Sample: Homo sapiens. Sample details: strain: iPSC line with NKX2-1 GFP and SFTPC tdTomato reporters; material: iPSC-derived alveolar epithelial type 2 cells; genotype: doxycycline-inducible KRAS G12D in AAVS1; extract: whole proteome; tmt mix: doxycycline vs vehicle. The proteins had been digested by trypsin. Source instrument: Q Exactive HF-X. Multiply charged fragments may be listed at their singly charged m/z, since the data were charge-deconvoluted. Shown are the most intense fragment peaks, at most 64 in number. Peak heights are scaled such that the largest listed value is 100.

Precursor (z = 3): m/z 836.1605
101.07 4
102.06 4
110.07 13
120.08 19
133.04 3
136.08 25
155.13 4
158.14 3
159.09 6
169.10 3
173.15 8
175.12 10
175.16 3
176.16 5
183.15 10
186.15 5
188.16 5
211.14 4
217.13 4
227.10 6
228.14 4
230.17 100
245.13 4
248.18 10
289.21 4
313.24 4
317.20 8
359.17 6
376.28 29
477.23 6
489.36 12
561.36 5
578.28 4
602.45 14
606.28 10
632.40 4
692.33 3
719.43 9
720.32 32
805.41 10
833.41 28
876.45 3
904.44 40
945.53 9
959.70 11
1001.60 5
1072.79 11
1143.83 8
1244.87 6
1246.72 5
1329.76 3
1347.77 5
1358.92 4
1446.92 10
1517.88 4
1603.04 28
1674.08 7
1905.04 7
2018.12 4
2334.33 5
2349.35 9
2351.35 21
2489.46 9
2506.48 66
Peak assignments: 376.28 y1, 489.36 y2, 602.45 y3, 959.70 y4, 1072.79 y5, 1143.83 y6, 1244.87 y7, 1358.92 y8, 1603.04 y10, 1674.08 y11, 317.20 b1, 477.23 b2, 606.28 b3, 720.32 b4, 833.41 b5, 904.44 b6, 1905.04 b13, 2018.12 b14, 289.21 a1, 578.28 a3, 692.33 a4, 805.41 a5, 876.45 a6, 2506.48 prec, 169.10 int AP, 217.13 int PF-CO, 228.14 int NL, 245.13 int PF, 359.17 int PFN, 102.06 imm E, 120.08 imm F, 133.04 imm C(cam), 230.17 intact tag
Candidates:
1) (+229.16)-SC(+57.02)ENLAPFNTALK(+229.16)LLK(+229.16), probability 99%
Modifications: a TMT 6/10/11-plex tag on the N-terminus, carbamidomethylation on C2, a TMT 6/10/11-plex tag on K13 and a TMT 6/10/11-plex tag on K16 | Error: -0.0 ppm | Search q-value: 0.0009 | From protein: Aminoacyl tRNA synthase complex-interacting multifunctional protein 2 (AIMP2, Q13155) | Position in protein: 305-320 | Neutral mass: 2505.460 Da | Order taken from the database: P7-F8